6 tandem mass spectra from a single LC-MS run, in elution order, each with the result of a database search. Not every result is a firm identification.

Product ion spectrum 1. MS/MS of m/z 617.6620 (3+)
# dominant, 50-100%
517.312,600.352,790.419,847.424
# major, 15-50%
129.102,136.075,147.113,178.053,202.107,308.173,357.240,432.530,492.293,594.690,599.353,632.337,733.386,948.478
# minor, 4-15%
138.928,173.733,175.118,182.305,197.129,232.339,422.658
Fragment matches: 175.118 is y1 | 517.312 is y4 | 632.337 is y5 | 733.386 is y6 | 847.424 is y7 | 948.478 is y8 | 308.173 is b2 | 492.293 is b4 | 790.419 is b7
Proposed peptides:
* [+57.0215]-IHIAPSNITNTDITQR: 55%
* IH[+57.0215]IAPSNITNTDITQR: 20%
Measured neutral mass: 1849.964 Da

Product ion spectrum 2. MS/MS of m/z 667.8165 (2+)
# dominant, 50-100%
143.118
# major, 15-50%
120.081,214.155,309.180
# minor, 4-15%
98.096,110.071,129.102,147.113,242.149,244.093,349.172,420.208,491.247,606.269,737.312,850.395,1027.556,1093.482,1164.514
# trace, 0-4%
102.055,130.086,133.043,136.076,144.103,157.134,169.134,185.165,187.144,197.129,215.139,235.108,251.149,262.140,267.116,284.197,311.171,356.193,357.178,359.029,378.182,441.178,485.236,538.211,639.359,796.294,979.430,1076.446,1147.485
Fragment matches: 147.113 is y1 | 262.140 is y2 | 349.172 is y3 | 420.208 is y4 | 491.247 is y5 | 606.269 is y6 | 737.312 is y7 | 850.395 is y8 | 979.430 is y9 | 1093.482 is y10 | 1164.514 is y11 | 242.149 is b2 | 356.193 is b3 | 485.236 is b4 | 129.102 is y1-H2O | 130.086 is y1-NH3 | 1076.446 is y10-NH3 | 1147.485 is y11-NH3 | 143.118 is a1 | 214.155 is a2 | 244.093 is int(NE) | 357.178 is int(NEL) | 102.055 is immonium E
Proposed peptides:
* [+57.0215]-LANELMDAASDK: 80%
Measured neutral mass: 1333.618 Da

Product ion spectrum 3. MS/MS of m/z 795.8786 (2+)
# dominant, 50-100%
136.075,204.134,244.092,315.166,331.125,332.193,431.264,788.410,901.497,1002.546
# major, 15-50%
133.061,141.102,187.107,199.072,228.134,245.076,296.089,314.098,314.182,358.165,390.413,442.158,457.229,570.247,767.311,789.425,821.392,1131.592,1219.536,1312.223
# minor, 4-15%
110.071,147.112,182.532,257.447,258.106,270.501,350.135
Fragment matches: -
Proposed peptides: unknown
Measured neutral mass: 1589.743 Da

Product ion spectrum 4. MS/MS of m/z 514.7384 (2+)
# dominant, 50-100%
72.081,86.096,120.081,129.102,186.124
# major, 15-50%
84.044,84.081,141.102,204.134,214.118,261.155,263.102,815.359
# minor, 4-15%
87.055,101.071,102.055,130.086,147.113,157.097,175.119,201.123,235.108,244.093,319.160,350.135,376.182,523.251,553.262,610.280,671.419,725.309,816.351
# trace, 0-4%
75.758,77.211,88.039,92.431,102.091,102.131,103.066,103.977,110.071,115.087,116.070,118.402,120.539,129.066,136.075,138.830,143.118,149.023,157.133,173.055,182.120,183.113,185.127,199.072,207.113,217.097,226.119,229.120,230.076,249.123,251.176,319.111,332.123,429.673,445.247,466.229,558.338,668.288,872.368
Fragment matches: 147.113 is y1 | 204.134 is y2 | 319.160 is y3 | 466.229 is y4 | 553.262 is y5 | 668.288 is y6 | 815.359 is y7 | 214.118 is b2 | 129.102 is y1-H2O | 130.086 is y1-NH3 | 87.055 is a1 | 186.124 is a2 | 173.055 is int(DG) | 207.113 is int(SF-CO) | 217.097 is int(SF-H2O) | 235.108 is int(SF) | 263.102 is int(FD) | 332.123 is int(FDS-H2O) | 350.135 is int(FDS) | 72.081 is immonium V | 84.081 is immonium K-NH3 | 88.039 is immonium D | 120.081 is immonium F
Proposed peptides:
* [+57.0215]-GVFDSFDGK: 75%
Measured neutral mass: 1027.462 Da

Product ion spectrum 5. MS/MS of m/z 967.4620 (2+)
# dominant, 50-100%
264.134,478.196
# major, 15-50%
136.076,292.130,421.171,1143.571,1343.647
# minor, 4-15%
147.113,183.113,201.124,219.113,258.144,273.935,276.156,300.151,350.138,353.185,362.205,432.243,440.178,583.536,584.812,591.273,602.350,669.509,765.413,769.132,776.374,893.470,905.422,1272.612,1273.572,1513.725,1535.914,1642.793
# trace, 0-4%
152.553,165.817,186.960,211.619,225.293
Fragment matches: 147.113 is y1 | 276.156 is y2 | 432.243 is y4 | 602.350 is y6 | 765.413 is y7 | 893.470 is y8 | 1143.571 is y10 | 1272.612 is y11 | 1343.647 is y12 | 1642.793 is y15 | 292.130 is b2 | 421.171 is b3 | 478.196 is b4 | 591.273 is b5 | 258.144 is y2-H2O | 264.134 is a2 | 136.076 is immonium Y
Proposed peptides:
* [+57.0215]-AYEGLAESYQYGLGVEK: 75%
Measured neutral mass: 1932.909 Da

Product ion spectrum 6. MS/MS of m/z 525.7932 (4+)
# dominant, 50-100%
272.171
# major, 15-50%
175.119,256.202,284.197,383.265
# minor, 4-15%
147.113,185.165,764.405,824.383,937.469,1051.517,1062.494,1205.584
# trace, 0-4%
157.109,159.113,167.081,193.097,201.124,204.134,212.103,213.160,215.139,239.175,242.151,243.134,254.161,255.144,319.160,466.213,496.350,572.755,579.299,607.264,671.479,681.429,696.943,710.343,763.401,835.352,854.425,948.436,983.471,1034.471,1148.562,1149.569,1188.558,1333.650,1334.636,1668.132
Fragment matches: 175.119 is y1 | 272.171 is y2 | 284.197 is b2 | 383.265 is b3 | 496.350 is b4 | 681.429 is b6 | 157.109 is y1-H2O | 254.161 is y2-H2O | 255.144 is y2-NH3 | 256.202 is a2 | 185.165 is int(LV-CO) | 212.103 is int(PN) | 213.160 is int(LV) | 242.151 is int(IQ) | 466.213 is int(GHRD)
Proposed peptides:
* [+57.0215]-ILVIQGPNLNMLGHRDPR: 40%
Measured neutral mass: 2099.144 Da

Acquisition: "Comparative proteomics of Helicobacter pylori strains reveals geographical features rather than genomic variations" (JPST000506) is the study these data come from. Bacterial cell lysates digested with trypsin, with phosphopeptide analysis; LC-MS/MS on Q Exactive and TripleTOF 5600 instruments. Sample details: organism: Helicobacter pylori. The sample was digested using trypsin.